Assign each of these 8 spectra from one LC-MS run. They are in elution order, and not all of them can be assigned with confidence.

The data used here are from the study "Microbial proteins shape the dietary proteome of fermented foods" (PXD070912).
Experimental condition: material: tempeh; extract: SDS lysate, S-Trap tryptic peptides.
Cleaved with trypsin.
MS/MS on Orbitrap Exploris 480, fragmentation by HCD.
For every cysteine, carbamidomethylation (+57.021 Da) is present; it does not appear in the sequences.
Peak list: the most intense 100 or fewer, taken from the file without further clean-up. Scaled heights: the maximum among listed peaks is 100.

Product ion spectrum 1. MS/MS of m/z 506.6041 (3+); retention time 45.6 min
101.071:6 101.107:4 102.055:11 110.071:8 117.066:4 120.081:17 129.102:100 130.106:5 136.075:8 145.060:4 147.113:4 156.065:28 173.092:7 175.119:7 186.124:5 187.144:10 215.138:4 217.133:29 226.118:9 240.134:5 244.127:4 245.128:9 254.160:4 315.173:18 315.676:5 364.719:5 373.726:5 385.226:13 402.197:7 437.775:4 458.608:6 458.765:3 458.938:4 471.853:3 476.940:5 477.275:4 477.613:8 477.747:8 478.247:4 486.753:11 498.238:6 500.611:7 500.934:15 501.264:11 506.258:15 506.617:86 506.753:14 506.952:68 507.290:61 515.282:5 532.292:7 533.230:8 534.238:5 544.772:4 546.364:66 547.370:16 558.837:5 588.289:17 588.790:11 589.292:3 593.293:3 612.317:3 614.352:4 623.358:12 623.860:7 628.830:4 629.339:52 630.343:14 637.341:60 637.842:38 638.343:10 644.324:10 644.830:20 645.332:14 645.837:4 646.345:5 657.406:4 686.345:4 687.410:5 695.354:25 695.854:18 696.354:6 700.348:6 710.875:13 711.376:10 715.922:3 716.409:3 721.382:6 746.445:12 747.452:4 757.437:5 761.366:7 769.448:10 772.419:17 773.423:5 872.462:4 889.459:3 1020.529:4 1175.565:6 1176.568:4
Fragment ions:
m/z 175.119: y1
m/z 532.292: y4
m/z 629.339: y5
m/z 315.173: y5++
m/z 757.437: y6
m/z 872.462: y7
m/z 544.772: y9++
m/z 1175.565: y10
m/z 588.289: y10++
m/z 644.830: y11++
m/z 695.354: y12++
m/z 646.345: b6
m/z 761.366: b7
m/z 889.459: b8
m/z 612.317: y5-NH3
m/z 686.345: y12-H2O++
m/z 101.107: a1
m/z 500.934: precursor-NH3+++
m/z 102.055: E immonium
m/z 120.081: F immonium
m/z 315.676: y5++ 13C
m/z 501.264: precursor-NH3+++ 13C
m/z 588.790: y10++ 13C
m/z 589.292: y10++ 13C2
m/z 630.343: y5 13C
m/z 645.332: y11++ 13C
m/z 645.837: y11++ 13C2
m/z 695.854: y12++ 13C
m/z 696.354: y12++ 13C2
m/z 1176.568: y10 13C
Suggested sequence: KTISSEDKPFN(-17.03)LR 70%

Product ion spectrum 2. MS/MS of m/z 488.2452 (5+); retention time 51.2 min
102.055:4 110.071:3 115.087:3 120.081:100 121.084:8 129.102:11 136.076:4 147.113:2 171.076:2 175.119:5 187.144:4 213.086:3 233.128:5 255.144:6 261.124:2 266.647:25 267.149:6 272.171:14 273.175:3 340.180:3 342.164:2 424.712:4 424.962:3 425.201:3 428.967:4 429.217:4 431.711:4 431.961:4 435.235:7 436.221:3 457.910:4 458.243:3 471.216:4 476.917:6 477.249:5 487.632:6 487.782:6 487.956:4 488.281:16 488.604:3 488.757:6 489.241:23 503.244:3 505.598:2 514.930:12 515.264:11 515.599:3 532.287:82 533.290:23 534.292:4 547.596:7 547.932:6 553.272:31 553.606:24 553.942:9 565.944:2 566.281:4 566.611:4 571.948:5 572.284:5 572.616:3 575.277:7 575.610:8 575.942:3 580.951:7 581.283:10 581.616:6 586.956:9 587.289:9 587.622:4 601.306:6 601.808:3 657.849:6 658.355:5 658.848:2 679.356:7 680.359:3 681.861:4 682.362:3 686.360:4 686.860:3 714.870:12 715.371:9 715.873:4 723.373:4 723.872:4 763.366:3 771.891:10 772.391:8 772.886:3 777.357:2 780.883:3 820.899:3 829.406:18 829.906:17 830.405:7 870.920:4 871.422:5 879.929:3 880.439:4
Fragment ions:
m/z 175.119: y1
m/z 272.171: y2
m/z 435.235: y3
m/z 532.287: y4
m/z 266.647: y4++
m/z 679.356: y5
m/z 340.180: y5++
m/z 213.086: b2
m/z 503.244: b9++
m/z 601.306: b11++
m/z 657.849: b12++
m/z 686.360: b13++
m/z 457.910: b13+++
m/z 714.870: b14++
m/z 476.917: b14+++
m/z 771.891: b15++
m/z 514.930: b15+++
m/z 829.406: b16++
m/z 553.272: b16+++
m/z 879.929: b17++
m/z 586.956: b17+++
m/z 255.144: y2-NH3
m/z 820.899: b16-NH3++
m/z 870.920: b17-H2O++
m/z 233.128: int PY-CO
m/z 261.124: int PY
m/z 102.055: E immonium
m/z 110.071: H immonium
m/z 120.081: F immonium
m/z 136.076: Y immonium
m/z 121.084: F immonium 13C
m/z 267.149: y4++ 13C
m/z 273.175: y2 13C
m/z 458.243: b13+++ 13C
m/z 477.249: b14+++ 13C
m/z 515.264: b15+++ 13C
m/z 515.599: b15+++ 13C2
m/z 533.290: y4 13C
m/z 534.292: y4 13C2
m/z 553.606: b16+++ 13C
m/z 553.942: b16+++ 13C2
m/z 587.289: b17+++ 13C
m/z 587.622: b17+++ 13C2
m/z 601.808: b11++ 13C
m/z 658.355: b12++ 13C
m/z 680.359: y5 13C
m/z 686.860: b13++ 13C
m/z 715.371: b14++ 13C
m/z 715.873: b14++ 13C2
m/z 772.391: b15++ 13C
m/z 772.886: b15++ 13C2
m/z 829.906: b16++ 13C
m/z 830.405: b16++ 13C2
m/z 871.422: b17-H2O++ 13C
m/z 880.439: b17++ 13C
Suggested sequence: PDKGENHARPVLGGNDTFPYPR 99%
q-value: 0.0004

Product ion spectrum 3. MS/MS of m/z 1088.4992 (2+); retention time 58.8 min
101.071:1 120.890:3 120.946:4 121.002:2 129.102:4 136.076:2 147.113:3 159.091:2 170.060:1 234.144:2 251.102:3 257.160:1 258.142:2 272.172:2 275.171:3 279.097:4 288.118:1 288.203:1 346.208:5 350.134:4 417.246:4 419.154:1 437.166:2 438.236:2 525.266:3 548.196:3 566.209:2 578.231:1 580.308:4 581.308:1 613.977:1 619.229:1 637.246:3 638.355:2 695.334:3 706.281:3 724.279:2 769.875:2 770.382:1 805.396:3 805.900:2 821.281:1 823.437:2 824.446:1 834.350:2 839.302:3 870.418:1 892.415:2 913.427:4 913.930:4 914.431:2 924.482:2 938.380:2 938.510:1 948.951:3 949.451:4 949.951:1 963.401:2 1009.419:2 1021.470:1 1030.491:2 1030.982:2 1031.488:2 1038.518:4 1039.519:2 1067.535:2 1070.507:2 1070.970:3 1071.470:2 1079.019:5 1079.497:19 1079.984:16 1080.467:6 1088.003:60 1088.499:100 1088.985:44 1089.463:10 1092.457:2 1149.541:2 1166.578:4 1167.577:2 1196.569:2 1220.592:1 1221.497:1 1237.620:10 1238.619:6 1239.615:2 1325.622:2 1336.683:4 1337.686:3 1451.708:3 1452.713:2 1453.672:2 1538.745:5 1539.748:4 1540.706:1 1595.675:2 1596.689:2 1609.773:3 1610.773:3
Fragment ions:
m/z 147.113: y1
m/z 275.171: y2
m/z 346.208: y3
m/z 417.246: y4
m/z 580.308: y5
m/z 695.334: y6
m/z 823.437: y7
m/z 924.482: y8
m/z 1038.518: y9
m/z 1166.578: y10
m/z 1237.620: y11
m/z 1336.683: y12
m/z 1451.708: y13
m/z 1538.745: y14
m/z 769.875: y14++
m/z 1609.773: y15
m/z 805.396: y15++
m/z 913.427: y17++
m/z 948.951: y18++
m/z 1030.491: y19++
m/z 279.097: b2
m/z 350.134: b3
m/z 437.166: b4
m/z 566.209: b5
m/z 637.246: b6
m/z 724.279: b7
m/z 839.302: b8
m/z 938.380: b9
m/z 1009.419: b10
m/z 1595.675: b15
m/z 129.102: y1-H2O
m/z 257.160: y2-H2O
m/z 258.142: y2-NH3
m/z 1149.541: y10-NH3
m/z 1220.592: y11-NH3
m/z 1021.470: y19-H2O++
m/z 419.154: b4-H2O
m/z 548.196: b5-H2O
m/z 619.229: b6-H2O
m/z 251.102: a2
m/z 288.118: int ASE
m/z 101.071: Q immonium
m/z 136.076: Y immonium
m/z 581.308: y5 13C
m/z 770.382: y14++ 13C
m/z 805.900: y15++ 13C
m/z 824.446: y7 13C
m/z 913.930: y17++ 13C
m/z 914.431: y17++ 13C2
m/z 949.451: y18++ 13C
m/z 949.951: y18++ 13C2
m/z 1039.519: y9 13C
m/z 1167.577: y10 13C
m/z 1238.619: y11 13C
m/z 1239.615: y11 13C2
m/z 1337.686: y12 13C
m/z 1452.713: y13 13C
m/z 1539.748: y14 13C
m/z 1596.689: b15 13C
m/z 1610.773: y15 13C
Suggested sequence: DYASEASDVAQNTKDYAAQK isolated at M+1 99%
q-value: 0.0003

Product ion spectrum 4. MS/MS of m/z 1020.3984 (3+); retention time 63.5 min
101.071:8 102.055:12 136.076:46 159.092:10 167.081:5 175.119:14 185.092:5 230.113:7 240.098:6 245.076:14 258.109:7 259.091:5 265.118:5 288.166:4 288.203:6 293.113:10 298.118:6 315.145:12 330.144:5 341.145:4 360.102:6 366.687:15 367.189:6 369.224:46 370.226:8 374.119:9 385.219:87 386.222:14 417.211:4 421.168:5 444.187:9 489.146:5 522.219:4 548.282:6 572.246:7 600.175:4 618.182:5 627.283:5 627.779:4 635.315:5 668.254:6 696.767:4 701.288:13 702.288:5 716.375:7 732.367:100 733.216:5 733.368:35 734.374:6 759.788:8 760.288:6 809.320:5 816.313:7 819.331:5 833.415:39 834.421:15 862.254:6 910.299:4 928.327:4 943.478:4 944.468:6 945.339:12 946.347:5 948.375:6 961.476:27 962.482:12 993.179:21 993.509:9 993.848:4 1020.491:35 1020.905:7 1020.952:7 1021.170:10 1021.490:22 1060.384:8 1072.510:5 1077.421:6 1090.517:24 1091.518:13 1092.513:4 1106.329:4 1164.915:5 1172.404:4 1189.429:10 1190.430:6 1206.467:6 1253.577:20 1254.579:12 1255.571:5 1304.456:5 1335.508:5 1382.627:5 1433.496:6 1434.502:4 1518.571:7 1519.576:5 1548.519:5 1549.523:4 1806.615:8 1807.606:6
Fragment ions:
m/z 175.119: y1
m/z 288.166: y2
m/z 385.219: y3
m/z 548.282: y4
m/z 635.315: y5
m/z 732.367: y6
m/z 366.687: y6++
m/z 833.415: y7
m/z 417.211: y7++
m/z 961.476: y8
m/z 1090.517: y9
m/z 1253.577: y10
m/z 1382.627: y11
m/z 315.145: b2
m/z 444.187: b3
m/z 572.246: b4
m/z 701.288: b5
m/z 816.313: b6
m/z 1060.384: b8
m/z 1189.429: b9
m/z 1304.456: b10
m/z 1433.496: b11
m/z 1548.519: b12
m/z 1806.615: b14
m/z 136.076: y2-NH3++
m/z 1072.510: y9-H2O
m/z 298.118: b2-NH3
m/z 928.327: b7-NH3
m/z 1172.404: b9-NH3
m/z 167.081: int PS-H2O
m/z 185.092: int PS
m/z 230.113: int QT
m/z 240.098: int QE-H2O
m/z 245.076: int ED
m/z 258.109: int QE
m/z 259.091: int EE
m/z 265.118: int EY-CO
m/z 293.113: int EY
m/z 360.102: int DED
m/z 374.119: int EDE
m/z 421.168: int YEQ
m/z 489.146: int EDED
m/z 522.219: int YEQT
m/z 101.071: Q immonium
m/z 102.055: E immonium
m/z 159.092: W immonium
m/z 367.189: y6++ 13C
m/z 386.222: y3 13C
m/z 702.288: b5 13C
m/z 733.368: y6 13C
m/z 734.374: y6 13C2
m/z 834.421: y7 13C
m/z 962.482: y8 13C
m/z 1091.518: y9 13C
m/z 1092.513: y9 13C2
m/z 1190.430: b9 13C
m/z 1254.579: y10 13C
m/z 1434.502: b11 13C
m/z 1549.523: b12 13C
m/z 1807.606: b14 13C
Suggested sequence: WQEQEDEDEDEDEEYEQTPSYPP(+15.99)R 65% or WQEQEDEDEDEDEEYEQTPSYP(+15.99)PR 5%
These differ only in where the modification sits.

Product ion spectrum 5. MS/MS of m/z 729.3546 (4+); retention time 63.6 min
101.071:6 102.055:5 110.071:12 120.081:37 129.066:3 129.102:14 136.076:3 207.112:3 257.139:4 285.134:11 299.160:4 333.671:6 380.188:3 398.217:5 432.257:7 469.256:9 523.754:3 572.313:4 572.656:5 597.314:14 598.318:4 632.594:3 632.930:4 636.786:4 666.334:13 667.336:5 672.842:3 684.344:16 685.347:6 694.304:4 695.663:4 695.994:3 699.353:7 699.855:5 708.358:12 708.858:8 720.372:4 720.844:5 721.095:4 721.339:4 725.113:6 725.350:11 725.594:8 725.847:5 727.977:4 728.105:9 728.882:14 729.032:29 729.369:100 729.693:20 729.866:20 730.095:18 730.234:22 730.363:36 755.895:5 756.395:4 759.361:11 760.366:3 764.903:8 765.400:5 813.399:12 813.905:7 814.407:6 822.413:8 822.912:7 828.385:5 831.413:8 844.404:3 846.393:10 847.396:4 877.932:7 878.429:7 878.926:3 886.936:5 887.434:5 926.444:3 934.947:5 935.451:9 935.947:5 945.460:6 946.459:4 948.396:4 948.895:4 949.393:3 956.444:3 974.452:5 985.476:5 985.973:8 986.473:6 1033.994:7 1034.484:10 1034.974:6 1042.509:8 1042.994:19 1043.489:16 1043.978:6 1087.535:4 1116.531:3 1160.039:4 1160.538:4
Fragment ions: no ion series assigned
Suggested sequence: no confident match

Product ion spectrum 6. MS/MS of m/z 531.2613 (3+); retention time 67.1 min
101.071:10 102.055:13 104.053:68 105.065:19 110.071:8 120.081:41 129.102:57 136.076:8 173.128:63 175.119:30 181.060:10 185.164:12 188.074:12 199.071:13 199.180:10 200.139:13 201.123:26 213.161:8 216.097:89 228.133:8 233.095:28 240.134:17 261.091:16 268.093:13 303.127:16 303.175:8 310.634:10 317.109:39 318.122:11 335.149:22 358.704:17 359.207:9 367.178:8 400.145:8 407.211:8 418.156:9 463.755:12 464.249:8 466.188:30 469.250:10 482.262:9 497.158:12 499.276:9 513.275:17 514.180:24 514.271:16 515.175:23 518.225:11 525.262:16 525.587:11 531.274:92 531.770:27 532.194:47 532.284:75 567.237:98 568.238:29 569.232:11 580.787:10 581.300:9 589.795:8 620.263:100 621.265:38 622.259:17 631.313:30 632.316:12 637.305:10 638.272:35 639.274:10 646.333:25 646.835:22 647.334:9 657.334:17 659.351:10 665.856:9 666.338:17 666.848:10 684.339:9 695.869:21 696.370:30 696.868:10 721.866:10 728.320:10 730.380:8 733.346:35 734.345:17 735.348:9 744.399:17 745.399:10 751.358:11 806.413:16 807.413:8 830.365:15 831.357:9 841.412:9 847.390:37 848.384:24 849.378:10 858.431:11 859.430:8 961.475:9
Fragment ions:
m/z 175.119: y1
m/z 335.149: y2
m/z 466.188: y3
m/z 567.237: y4
m/z 638.272: y5
m/z 751.358: y6
m/z 961.475: y8
m/z 666.338: y11++
m/z 261.091: b2
m/z 518.225: b4
m/z 631.313: b5
m/z 744.399: b6
m/z 841.412: b7
m/z 513.275: b9++
m/z 318.122: y2-NH3
m/z 620.263: y5-H2O
m/z 310.634: y5-H2O++
m/z 733.346: y6-H2O
m/z 367.178: y6-H2O++
m/z 830.365: y7-H2O
m/z 831.357: y7-NH3
m/z 657.334: y11-H2O++
m/z 721.866: y12-H2O++
m/z 233.095: a2
m/z 525.262: precursor-H2O+++
m/z 525.587: precursor-NH3+++
m/z 102.055: E immonium
m/z 104.053: M immonium
m/z 568.238: y4 13C
m/z 621.265: y5-H2O 13C
m/z 632.316: b5 13C
m/z 639.274: y5 13C
m/z 734.345: y6-H2O 13C
m/z 735.348: y6-H2O 13C2
m/z 745.399: b6 13C
Suggested sequence: MEKELIN(-17.03)LATMCR 75%

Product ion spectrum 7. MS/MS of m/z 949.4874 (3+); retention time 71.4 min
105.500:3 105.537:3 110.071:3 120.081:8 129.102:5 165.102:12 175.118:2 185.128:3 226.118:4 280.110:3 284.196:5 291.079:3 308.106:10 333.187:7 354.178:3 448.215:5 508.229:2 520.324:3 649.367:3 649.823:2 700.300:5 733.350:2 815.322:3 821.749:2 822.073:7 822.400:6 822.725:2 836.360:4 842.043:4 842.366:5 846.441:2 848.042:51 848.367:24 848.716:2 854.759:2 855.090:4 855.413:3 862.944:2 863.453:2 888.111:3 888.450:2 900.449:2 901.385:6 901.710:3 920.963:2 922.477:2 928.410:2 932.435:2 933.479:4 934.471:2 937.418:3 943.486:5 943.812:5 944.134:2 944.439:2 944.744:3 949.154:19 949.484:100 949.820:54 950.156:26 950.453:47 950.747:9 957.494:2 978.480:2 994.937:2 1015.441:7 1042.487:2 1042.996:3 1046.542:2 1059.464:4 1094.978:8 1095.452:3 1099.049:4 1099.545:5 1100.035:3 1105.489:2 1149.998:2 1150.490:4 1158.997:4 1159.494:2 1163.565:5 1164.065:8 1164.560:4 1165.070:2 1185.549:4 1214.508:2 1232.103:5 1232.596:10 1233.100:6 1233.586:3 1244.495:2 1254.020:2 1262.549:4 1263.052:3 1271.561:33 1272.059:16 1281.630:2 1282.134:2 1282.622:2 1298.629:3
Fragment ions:
m/z 175.118: y1
m/z 733.350: y8
m/z 846.441: y9
m/z 933.479: y10
m/z 1046.542: y11
m/z 862.944: y18++
m/z 1042.487: y21++
m/z 1099.049: y22++
m/z 1163.565: y23++
m/z 1232.103: y24++
m/z 1281.630: y25++
m/z 854.759: y25+++
m/z 185.128: b2
m/z 284.196: b3
m/z 520.324: b5
m/z 649.367: b6
m/z 900.449: b17++
m/z 943.486: precursor-NH3+++
m/z 949.154: precursor+++
m/z 110.071: H immonium
m/z 855.090: y25+++ 13C
m/z 863.453: y18++ 13C
m/z 943.812: precursor-NH3+++ 13C
m/z 949.484: precursor+++ 13C
m/z 949.820: precursor+++ 13C2
m/z 950.156: precursor+++ 13C3
m/z 1042.996: y21++ 13C
m/z 1099.545: y22++ 13C
m/z 1164.065: y23++ 13C
m/z 1164.560: y23++ 13C2
m/z 1165.070: y23++ 13C3
m/z 1232.596: y24++ 13C
m/z 1233.100: y24++ 13C2
m/z 1282.134: y25++ 13C
Suggested sequence: ALVVHELEDDLGKGGHELSLTTGNAGGR isolated at M+1 99%
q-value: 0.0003

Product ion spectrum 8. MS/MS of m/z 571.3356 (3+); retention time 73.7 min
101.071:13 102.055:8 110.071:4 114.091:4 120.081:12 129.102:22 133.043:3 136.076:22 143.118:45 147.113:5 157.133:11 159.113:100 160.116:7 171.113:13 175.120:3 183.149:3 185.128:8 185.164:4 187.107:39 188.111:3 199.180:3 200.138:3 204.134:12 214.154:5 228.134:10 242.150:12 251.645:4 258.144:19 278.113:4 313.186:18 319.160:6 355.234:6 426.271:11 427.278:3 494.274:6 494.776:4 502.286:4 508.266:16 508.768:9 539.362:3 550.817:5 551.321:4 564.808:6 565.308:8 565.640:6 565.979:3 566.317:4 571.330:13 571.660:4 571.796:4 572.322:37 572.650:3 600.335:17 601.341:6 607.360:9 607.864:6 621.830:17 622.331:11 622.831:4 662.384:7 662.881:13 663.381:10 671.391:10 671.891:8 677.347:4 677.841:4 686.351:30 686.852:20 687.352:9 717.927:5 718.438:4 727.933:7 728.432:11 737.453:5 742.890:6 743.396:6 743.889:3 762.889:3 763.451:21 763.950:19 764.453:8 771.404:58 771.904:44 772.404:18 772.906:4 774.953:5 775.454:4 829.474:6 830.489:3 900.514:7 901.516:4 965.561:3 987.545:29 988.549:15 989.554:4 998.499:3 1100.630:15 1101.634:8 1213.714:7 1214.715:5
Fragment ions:
m/z 147.113: y1
m/z 204.134: y2
m/z 319.160: y3
m/z 600.335: y6
m/z 728.432: y7
m/z 829.474: y8
m/z 900.514: y9
m/z 987.545: y10
m/z 494.274: y10++
m/z 1100.630: y11
m/z 550.817: y11++
m/z 1213.714: y12
m/z 607.360: y12++
m/z 671.391: y13++
m/z 727.933: y14++
m/z 763.451: y15++
m/z 187.107: b2
m/z 258.144: b3
m/z 129.102: y1-H2O
m/z 662.384: y13-H2O++
m/z 662.881: y13-NH3++
m/z 159.113: a2
m/z 143.118: int VA-CO
m/z 157.133: int AL-CO
m/z 171.113: int VA
m/z 185.128: int AL
m/z 214.154: int LQ-CO
m/z 242.150: int LQ
m/z 313.186: int ALQ
m/z 355.234: int LQL
m/z 426.271: int ALQL
m/z 101.071: Q immonium
m/z 160.116: a2 13C
m/z 188.111: b2 13C
m/z 427.278: int ALQL 13C
m/z 494.776: y10++ 13C
m/z 551.321: y11++ 13C
m/z 601.341: y6 13C
m/z 607.864: y12++ 13C
m/z 663.381: y13-NH3++ 13C
m/z 671.891: y13++ 13C
m/z 763.950: y15++ 13C
m/z 764.453: y15++ 13C2
m/z 901.516: y9 13C
m/z 988.549: y10 13C
m/z 989.554: y10 13C2
m/z 1101.634: y11 13C
m/z 1214.715: y12 13C
Suggested sequence: SVALQLISATKPLAN(+0.98)GK 99%
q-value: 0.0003